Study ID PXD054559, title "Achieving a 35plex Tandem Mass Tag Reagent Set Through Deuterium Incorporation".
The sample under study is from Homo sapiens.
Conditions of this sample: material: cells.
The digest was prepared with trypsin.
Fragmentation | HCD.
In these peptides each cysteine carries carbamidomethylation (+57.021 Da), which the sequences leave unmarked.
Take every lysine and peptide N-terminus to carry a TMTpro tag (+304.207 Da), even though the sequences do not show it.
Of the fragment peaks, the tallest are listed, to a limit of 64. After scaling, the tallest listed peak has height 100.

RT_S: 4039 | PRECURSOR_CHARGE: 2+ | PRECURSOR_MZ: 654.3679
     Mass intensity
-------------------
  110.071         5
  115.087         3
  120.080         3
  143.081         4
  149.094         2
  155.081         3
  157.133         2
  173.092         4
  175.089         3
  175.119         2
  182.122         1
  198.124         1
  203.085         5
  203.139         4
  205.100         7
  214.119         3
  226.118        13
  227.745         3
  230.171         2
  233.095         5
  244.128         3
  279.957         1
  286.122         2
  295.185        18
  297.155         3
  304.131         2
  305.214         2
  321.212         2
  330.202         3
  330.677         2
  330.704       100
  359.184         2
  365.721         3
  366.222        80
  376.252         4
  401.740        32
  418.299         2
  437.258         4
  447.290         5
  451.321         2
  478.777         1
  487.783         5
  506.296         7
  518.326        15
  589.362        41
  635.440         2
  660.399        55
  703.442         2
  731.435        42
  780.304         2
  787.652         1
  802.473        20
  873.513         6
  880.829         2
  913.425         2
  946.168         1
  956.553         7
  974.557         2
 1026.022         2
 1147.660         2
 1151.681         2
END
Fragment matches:
203.139 → y(2)
214.119 → int(AAA)
226.118 → int(AAT-H2O)
244.128 → int(AAT)
286.122 → int(ATM-H2O)
304.131 → int(ATM)
305.214 → tag ion
376.252 → b(1)
447.290 → b(2)
518.326 → b(3)
589.362 → b(4)
660.399 → b(5)
703.442 → a(6)
731.435 → b(6)
802.473 → b(7)
873.513 → b(8)
956.553 → b(9)-H2O
974.557 → b(9)
Peptide call: AAAAAAAATMAL, probability 99%
Modifications: only the fixed ones; Formula: C50[13C]7H99N13[15N]2O17S; Matched intensity: 40%; Backbone bonds with an ion: 10 of 11; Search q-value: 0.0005; Source protein: Inner centromere protein (INCENP, Q9NQS7); Species: Homo sapiens; Observed mass: 1306.721 Da; Peptide ends: one end was not made by the enzyme; Order taken from the database: A11-L12